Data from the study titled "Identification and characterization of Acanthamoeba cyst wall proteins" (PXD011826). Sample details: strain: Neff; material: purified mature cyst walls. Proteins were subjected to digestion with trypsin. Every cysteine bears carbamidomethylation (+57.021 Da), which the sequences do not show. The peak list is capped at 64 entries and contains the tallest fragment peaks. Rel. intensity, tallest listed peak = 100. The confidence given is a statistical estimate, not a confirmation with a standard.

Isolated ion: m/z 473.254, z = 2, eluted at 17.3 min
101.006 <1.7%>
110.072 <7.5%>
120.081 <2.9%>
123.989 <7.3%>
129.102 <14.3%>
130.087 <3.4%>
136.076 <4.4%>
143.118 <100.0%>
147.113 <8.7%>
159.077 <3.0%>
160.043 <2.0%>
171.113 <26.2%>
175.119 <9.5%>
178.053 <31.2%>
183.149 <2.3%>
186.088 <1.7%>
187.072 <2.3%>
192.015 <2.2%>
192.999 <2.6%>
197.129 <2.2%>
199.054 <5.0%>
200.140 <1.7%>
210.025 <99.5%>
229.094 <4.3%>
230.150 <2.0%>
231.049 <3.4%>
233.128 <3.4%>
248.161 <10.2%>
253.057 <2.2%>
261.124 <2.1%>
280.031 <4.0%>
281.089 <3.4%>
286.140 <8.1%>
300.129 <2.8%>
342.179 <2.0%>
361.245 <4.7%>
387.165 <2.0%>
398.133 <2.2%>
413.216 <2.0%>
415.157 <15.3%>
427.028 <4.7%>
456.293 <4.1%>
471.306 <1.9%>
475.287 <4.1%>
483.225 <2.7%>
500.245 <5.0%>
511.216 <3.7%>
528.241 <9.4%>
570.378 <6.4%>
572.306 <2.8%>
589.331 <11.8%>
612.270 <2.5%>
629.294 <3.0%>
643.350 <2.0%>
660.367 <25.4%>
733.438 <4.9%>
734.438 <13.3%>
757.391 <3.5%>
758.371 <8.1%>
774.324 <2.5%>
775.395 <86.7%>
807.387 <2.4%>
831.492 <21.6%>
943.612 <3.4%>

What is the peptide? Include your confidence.
GLDANNITK [0.99]

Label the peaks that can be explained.
ion	m/z
a2	143.118
y7	775.395
b2	171.113
y6	660.367
int DANN	415.157
y1-H2O	129.102
y5	589.331
y2	248.161
y1	147.113
y7-NH3	758.371
b3	286.140
y3	361.245
int NN	229.094
y4	475.287
y7-H2O	757.391
y1-NH3	130.087
int DA-CO	159.077
y5-NH3	572.306
int ANN	300.129
int DA	187.072
y2-H2O	230.150
int NNI	342.179
int ANNI	413.216
int AN	186.088

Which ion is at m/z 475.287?
m/z 475.287: y4, the last 4 residues (NITK), charge 1+.

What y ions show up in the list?
y1, y2, y3, y4, y5, y6 and y7.

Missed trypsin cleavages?
Zero.

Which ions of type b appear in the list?
b2 and b3.